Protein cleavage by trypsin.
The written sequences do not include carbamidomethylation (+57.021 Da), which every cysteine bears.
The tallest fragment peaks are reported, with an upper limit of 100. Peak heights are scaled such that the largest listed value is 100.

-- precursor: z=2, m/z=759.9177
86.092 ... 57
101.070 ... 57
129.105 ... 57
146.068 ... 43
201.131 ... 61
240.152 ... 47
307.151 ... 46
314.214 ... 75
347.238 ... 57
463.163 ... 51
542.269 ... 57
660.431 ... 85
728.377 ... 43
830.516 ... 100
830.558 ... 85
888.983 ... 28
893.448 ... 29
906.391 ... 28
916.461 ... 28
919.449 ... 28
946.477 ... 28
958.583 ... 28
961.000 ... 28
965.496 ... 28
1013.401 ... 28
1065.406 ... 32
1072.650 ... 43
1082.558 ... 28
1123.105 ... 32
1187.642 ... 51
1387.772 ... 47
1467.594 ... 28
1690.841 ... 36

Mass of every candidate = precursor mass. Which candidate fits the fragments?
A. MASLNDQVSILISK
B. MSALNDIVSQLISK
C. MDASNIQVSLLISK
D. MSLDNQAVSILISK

Option: D; peptide: MSLDNQAVSILISK.

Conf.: 95%
Peak assignments:
immonium Q	101.070
y1-H2O	129.105
y3	347.238
y6	660.431
y8	830.516
y9	958.583
y10	1072.650
y11	1187.642
y13	1387.772